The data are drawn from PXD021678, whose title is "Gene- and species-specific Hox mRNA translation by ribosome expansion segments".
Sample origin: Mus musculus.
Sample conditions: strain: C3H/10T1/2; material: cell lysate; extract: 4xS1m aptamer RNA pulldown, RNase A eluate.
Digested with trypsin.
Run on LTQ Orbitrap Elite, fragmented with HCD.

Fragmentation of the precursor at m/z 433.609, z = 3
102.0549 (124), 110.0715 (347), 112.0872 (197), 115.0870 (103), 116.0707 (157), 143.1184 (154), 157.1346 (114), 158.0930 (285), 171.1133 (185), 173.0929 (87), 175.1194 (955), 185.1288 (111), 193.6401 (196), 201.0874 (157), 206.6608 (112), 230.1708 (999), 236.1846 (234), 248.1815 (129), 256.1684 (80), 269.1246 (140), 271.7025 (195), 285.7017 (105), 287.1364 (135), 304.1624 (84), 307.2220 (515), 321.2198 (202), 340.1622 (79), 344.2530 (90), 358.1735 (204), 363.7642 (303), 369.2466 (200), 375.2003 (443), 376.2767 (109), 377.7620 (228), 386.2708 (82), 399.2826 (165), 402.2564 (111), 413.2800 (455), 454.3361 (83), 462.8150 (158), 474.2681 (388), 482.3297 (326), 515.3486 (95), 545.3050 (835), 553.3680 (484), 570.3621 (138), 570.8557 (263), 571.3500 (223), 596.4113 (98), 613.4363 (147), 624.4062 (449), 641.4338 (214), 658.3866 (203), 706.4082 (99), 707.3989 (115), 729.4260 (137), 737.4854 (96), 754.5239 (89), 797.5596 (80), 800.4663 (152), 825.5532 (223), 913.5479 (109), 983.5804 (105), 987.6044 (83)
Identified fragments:
- y1, 175.1194
- y2, 304.1624
- y3, 375.2003
- y4, 474.2681
- y5, 545.3050
- y6, 658.3866
- y7, 729.4260
- y8, 800.4663
- y9, 913.5479
- b1, 386.2708
- b1(2+), 193.6401
- b3(2+), 285.7017
- b4, 641.4338
- b4(2+), 321.2198
- b5(2+), 377.7620
- b6, 825.5532
- b6(2+), 413.2800
- b7(2+), 462.8150
- y1-17, 158.0930
- y2-17, 287.1364
- y3-17, 358.1735
- b2-17, 482.3297
- b3-17, 553.3680
- b4-17, 624.4062
- b5-17, 737.4854
- b5-17(2+), 369.2466
- a4, 613.4363
- a6, 797.5596
- int AV-28, 143.1184
- int LA-28, 157.1346
- int AV, 171.1133
- int AE-28, 173.0929
- int LA, 185.1288
- int AE, 201.0874
- int LAA, 256.1684
- Imm-E, 102.0549
- Imm-R-17, 112.0872
- whole tag, 230.1708
Top candidate: [TMT6plex]-RLAAIAVAER
Confidence in the match: 99%
Molecular formula: C54[13C]4H104N17[15N]O15; Calculated mass: 1297.8033 Da; From protein: 3'-5' RNA helicase YTHDC2 (Ythdc2, B2RR83); Location: 265-274; Observed mass: 1297.805 Da; Stretches of unproven order: none